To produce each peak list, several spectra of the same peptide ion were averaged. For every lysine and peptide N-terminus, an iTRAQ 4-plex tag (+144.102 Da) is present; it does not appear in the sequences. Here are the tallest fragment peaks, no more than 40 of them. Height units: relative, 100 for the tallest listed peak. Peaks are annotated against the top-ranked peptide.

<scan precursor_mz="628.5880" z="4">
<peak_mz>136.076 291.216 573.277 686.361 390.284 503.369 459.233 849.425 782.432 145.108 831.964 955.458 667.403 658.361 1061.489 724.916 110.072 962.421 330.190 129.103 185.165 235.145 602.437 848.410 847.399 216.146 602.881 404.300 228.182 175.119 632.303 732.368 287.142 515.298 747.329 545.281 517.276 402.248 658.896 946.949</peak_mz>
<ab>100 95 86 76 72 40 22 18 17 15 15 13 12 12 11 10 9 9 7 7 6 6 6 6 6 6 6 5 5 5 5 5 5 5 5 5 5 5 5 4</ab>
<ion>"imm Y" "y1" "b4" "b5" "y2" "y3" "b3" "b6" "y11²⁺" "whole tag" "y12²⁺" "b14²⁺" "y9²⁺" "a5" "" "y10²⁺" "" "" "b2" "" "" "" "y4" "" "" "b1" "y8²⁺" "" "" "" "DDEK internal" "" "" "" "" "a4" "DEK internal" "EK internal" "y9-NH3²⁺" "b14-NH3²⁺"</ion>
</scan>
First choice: ANENLYVDDEKDTNVLVK (0.99)
Calculated monoisotopic mass: 2510.3230 Da | Intensity explained: 87% | Bond coverage: 14 of 17 | Protein: Inositol-3-phosphate synthase 1 (INO1, Q8I3Y8) | Protein's organism: Plasmodium falciparum | Residues whose order the peaks leave open: K11-N14

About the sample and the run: Organism of origin: Plasmodium falciparum. Fragmentation | HCD.